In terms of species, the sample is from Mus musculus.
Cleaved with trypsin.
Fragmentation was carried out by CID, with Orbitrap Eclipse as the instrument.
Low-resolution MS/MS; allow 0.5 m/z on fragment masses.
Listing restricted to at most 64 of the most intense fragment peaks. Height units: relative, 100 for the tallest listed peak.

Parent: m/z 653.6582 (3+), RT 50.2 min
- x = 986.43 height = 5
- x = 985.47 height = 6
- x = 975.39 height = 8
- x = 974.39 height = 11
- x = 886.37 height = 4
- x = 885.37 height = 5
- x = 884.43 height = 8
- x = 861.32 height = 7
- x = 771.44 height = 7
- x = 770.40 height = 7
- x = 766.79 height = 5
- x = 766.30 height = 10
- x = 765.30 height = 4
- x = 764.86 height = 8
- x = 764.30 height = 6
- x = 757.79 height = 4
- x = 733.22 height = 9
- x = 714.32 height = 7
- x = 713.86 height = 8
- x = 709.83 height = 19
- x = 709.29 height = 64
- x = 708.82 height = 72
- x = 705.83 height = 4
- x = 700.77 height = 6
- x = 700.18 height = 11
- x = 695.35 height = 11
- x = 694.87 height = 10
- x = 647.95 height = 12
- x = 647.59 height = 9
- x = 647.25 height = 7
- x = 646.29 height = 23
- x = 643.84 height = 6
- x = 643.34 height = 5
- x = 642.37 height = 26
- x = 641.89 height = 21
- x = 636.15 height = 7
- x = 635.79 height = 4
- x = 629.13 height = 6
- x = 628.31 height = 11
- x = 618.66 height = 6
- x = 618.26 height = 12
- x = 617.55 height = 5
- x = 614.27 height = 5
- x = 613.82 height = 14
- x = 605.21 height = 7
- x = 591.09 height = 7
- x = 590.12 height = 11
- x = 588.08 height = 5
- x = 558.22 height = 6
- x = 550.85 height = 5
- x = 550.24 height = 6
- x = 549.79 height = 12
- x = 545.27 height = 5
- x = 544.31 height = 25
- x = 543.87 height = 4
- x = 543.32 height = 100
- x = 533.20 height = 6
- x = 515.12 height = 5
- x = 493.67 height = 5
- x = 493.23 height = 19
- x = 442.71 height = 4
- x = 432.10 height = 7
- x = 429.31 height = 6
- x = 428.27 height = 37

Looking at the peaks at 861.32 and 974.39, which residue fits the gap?
Peak-to-peak difference 113.07; matches leucine or isoleucine (L/I), residue mass 113.08.

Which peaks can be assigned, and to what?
[(428.27, "y4"), (429.31, "y4 isotope"), (432.10, "b5"), (493.23, "y9++"), (533.20, "b6"), (543.32, "y5"), (549.79, "y10++"), (613.82, "y11++"), (618.26, "a7"), (628.31, "b7-H2O"), (646.29, "b7"), (647.25, "b7 isotope"), (647.95, "precursor-H2O+++"), (708.82, "b14++"), (713.86, "y13++"), (733.22, "b8"), (766.30, "b15++"), (770.40, "y7"), (861.32, "b9"), (974.39, "b10"), (975.39, "b10 isotope"), (985.47, "y9")]

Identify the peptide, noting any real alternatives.
ACADATLSQITNNIDPVGR (confidence 99%)

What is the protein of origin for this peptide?
Guanine nucleotide-binding protein G(I)/G(S)/G(T) subunit beta-1 (Gnb1, P62874), residues 24 to 42.